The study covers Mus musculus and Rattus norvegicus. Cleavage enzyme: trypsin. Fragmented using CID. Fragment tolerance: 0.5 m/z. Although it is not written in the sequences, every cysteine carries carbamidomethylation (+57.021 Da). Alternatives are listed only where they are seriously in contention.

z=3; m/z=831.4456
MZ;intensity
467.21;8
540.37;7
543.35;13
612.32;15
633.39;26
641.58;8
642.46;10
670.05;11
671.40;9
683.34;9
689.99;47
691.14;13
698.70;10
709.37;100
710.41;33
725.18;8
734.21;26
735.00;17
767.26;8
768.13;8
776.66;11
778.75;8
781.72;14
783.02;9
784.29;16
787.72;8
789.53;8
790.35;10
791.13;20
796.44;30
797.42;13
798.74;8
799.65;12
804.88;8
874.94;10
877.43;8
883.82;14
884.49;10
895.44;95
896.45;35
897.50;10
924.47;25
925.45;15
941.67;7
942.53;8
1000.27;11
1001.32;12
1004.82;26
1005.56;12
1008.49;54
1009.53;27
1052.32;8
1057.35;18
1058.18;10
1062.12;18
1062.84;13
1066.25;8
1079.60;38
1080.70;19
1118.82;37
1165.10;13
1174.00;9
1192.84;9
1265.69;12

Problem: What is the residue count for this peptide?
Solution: Peptide length = 21 residues.

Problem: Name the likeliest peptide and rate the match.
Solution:
* QQLDSELQKETLAIWPHLSQK 99%

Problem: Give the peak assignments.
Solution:
- y6, 709.37
- y7, 895.44
- y8, 1008.49
- y9, 1079.60
- y19(2+), 1118.82
- y6 iso1, 710.41
- y17(2+), 1004.82
- b8-H2O, 924.47
- y9 iso1, 1080.70
- y18(2+), 1062.12
- y5, 612.32
- b14(2+), 799.65
- b14-H2O(2+), 790.35
- y7-H2O, 877.43
- b18(2+), 1066.25
- b4-H2O, 467.21
- b8, 942.53
- y9(2+), 540.37

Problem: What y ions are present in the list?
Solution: y5, y6, y7, y8, y9, y17, y18 and y19.